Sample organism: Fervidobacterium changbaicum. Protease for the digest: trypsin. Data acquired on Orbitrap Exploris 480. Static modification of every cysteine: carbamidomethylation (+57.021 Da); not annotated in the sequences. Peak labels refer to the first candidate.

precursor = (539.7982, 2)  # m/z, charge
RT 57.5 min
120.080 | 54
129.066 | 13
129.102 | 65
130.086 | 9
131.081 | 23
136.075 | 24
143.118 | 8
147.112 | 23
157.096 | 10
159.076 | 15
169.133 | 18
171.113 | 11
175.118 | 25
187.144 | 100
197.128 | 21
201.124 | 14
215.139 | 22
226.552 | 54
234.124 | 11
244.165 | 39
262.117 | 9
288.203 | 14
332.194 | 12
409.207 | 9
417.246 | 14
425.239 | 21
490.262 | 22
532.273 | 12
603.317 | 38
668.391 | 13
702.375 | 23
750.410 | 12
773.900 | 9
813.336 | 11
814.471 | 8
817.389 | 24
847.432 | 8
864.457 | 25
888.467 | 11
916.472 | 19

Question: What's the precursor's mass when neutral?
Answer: The value is 1077.582 Da, the product of (m/z − 1.00728) and 2.

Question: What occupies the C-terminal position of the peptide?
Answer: K, that is, lysine.

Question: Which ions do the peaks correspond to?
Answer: immonium F at 120.080, y1-H2O at 129.102, y1-NH3 at 130.086, y1 at 147.112, a2 at 187.144, b2-H2O at 197.128, y2-NH3 at 201.124, b2 at 215.139, y3 at 332.194, y5 at 490.262, y7 at 750.410, y8-NH3 at 847.432, y8 at 864.457

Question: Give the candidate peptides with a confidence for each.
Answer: TLNFLSANAK
Posterior probability: 99%
Other candidates: none close